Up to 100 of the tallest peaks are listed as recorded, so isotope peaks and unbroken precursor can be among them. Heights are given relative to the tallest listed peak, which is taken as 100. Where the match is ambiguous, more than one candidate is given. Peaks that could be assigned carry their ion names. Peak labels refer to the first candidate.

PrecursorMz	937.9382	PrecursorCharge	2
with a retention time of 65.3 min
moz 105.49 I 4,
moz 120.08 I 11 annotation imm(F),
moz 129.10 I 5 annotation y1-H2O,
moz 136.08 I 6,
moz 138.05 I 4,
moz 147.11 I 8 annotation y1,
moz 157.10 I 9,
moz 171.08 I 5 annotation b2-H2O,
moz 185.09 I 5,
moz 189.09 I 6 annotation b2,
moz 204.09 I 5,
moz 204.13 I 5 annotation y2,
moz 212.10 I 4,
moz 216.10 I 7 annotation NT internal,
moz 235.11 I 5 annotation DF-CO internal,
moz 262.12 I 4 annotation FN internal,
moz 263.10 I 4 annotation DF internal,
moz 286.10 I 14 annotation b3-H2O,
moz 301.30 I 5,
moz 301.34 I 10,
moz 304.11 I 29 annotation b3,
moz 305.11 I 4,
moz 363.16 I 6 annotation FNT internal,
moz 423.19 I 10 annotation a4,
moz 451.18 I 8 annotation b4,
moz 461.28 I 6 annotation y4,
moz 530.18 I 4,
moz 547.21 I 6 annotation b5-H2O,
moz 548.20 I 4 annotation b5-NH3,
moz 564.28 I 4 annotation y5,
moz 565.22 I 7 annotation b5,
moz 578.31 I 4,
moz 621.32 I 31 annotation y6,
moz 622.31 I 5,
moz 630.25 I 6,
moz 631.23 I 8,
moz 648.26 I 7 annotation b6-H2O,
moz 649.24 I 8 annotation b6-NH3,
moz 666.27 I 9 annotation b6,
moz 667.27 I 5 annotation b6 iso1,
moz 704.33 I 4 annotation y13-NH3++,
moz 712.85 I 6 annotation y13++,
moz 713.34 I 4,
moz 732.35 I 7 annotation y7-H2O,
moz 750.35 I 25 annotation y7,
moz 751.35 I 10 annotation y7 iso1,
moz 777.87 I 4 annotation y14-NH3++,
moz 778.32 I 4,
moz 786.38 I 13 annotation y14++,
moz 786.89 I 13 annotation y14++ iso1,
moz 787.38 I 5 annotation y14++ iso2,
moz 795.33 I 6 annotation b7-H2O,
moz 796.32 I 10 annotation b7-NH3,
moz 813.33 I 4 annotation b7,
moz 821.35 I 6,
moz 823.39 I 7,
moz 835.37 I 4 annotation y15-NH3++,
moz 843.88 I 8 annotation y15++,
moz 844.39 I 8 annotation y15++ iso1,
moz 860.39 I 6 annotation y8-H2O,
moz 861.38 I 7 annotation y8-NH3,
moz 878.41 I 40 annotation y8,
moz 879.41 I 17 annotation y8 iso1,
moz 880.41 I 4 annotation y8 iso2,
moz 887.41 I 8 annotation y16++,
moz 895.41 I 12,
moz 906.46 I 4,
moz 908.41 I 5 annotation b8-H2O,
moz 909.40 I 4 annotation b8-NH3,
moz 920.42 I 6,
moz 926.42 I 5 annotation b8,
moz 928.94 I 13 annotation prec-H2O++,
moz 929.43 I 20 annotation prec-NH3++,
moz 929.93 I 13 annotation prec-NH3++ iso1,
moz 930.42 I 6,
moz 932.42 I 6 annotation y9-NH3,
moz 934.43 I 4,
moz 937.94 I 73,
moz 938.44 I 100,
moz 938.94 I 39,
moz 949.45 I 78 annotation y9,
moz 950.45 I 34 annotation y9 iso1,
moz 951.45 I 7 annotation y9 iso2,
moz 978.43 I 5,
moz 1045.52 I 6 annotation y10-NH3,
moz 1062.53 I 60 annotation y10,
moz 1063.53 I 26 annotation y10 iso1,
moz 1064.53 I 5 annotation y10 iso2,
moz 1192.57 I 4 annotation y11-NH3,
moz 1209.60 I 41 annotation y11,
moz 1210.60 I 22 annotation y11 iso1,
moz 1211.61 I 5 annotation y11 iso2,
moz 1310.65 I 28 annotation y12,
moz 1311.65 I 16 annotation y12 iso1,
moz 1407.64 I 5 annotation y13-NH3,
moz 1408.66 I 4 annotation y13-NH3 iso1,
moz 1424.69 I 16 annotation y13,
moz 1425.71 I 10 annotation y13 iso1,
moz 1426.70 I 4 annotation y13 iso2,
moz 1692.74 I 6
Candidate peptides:
1. TSDFNTFLAQEGCTRGK (almost certain)
PTMs: none | Molecular formula: C79H123N23O28S | Calculated mass: 1873.8629 Da | Bond coverage: 15 of 16 | Precursor neutral mass: 1873.862 Da | Residues whose order the peaks leave open: T14-R15

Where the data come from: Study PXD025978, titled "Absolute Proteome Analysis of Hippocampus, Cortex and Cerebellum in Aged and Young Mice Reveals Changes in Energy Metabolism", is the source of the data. Material from Mus musculus was analysed. The sample: strain: C57BL/10J; extract: SDS lysate, MED FASP LysC and trypsin digest. The protein sample was treated with trypsin for digestion. Instrument and fragmentation method: Q Exactive HF, HCD.